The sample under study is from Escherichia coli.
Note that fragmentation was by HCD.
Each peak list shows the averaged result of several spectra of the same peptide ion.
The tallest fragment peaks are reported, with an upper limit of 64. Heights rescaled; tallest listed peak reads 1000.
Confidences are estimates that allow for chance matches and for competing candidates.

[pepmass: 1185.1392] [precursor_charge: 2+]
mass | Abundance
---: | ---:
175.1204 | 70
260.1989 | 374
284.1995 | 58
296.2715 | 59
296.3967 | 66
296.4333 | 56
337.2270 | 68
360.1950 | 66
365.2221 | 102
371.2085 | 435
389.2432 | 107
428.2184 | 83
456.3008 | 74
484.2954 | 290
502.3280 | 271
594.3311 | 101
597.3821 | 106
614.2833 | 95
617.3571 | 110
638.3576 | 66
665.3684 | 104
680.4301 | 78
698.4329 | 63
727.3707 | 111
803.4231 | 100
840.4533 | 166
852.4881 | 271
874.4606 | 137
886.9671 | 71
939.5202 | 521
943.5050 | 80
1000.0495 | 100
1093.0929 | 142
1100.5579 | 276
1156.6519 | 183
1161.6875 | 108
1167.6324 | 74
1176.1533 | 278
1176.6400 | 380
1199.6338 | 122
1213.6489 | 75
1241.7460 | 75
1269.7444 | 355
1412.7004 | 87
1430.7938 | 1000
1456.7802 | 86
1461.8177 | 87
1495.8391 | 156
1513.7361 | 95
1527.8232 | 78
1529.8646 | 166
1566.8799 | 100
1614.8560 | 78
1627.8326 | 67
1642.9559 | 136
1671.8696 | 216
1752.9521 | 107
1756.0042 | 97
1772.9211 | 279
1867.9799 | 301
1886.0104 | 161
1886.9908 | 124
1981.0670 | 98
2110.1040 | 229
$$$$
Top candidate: ALWLLTGSASRLPEAGEDLELK
Confidence: 0.99
Molecular formula: C106H173N27O34
Calculated monoisotopic mass: 2368.2638 Da
Order not shown by the fragments: A1-L2, S10-R11, P13-E14, G16-E17, L21-K22
Ion assignments:
y2	260.1989
y3	389.2432
y4	502.3280
y5	617.3571
y7	803.4231
y8	874.4606
y10	1100.5579
y11	1213.6489
y13	1456.7802
y14	1527.8232
y15	1614.8560
y16	1671.8696
y17	1772.9211
y17²⁺	886.9671
y18	1886.0104
y18²⁺	943.5050
y19²⁺	1000.0495
y20²⁺	1093.0929
b3	371.2085
b4	484.2954
b5	597.3821
b6	698.4329
b11	1156.6519
b12	1269.7444
b14	1495.8391
b15	1566.8799
b17	1752.9521
b18	1867.9799
b19	1981.0670
b20	2110.1040
a4	456.3008
a12	1241.7460
precursor-H2O²⁺	1176.1533
precursor-NH3²⁺	1176.6400
y18 13C	1886.9908